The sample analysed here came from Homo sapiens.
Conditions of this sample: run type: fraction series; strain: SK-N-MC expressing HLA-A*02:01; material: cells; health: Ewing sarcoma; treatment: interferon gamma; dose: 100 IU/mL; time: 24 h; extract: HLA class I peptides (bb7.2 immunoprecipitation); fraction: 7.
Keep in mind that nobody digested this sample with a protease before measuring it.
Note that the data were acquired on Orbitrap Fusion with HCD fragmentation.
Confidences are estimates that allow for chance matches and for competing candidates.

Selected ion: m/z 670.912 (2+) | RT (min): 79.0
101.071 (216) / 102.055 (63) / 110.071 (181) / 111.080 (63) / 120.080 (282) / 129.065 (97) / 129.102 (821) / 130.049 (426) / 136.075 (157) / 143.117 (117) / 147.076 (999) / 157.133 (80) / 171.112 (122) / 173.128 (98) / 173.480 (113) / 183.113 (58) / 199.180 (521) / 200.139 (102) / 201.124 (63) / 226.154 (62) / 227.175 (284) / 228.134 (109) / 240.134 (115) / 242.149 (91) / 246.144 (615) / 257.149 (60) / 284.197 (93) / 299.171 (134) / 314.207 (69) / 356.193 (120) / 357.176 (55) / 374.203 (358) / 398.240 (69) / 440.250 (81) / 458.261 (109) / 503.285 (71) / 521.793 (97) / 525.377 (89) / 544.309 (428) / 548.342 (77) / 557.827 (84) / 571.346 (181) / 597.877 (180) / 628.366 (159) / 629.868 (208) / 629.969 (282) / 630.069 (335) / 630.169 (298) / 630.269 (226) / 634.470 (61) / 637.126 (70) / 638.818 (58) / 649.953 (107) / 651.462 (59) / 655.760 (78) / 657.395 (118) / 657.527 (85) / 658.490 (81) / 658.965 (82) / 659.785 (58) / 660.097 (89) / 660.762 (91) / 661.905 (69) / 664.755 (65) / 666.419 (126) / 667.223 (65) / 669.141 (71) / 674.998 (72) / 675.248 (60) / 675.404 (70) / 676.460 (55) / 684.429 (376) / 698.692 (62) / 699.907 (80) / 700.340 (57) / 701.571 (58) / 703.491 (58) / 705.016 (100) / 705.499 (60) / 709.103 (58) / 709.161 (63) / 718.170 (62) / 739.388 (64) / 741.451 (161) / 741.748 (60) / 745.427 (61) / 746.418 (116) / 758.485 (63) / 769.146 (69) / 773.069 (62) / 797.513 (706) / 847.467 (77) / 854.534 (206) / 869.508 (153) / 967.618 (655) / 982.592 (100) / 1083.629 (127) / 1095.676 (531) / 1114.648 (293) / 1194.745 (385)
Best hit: LLSEKILGLQVQ
Confidence in the match: 0.99
Modifications: none | Theoretical neutral mass: 1339.8075 Da | Matched intensity: 57% | Backbone bonds with an ion: 9 of 11 | Source protein: RNA exonuclease 4 (REXO4, Q9GZR2) | Protein positions: 366-377 | Measured neutral mass: 1339.809 Da | Order taken from the database: E4-K5
Ion assignments: 147.076 = y1, 246.144 = y2, 374.203 = y3, 544.309 = y5, 657.395 = y6, 1114.648 = y10, 557.827 = y10^2, 227.175 = b2, 314.207 = b3, 571.346 = b5, 684.429 = b6, 797.513 = b7, 854.534 = b8, 967.618 = b9, 1095.676 = b10, 548.342 = b10^2, 1194.745 = b11, 597.877 = b11^2, 129.065 = y1-H2O, 130.049 = y1-NH3, 228.134 = y2-H2O, 356.193 = y3-H2O, 357.176 = y3-NH3, 666.419 = b6-H2O, 199.180 = a2, 661.905 = precursor-H2O^2, 143.117 = int LG-CO, 171.112 = int LG, 173.128 = int LS-CO, 183.113 = int LS-H2O, 201.124 = int LS, 242.149 = int LQ, 284.197 = int ILG, 299.171 = int GLQ, 398.240 = int GLQV, 458.261 = int LSEK, 101.071 = immonium Q, 102.055 = immonium E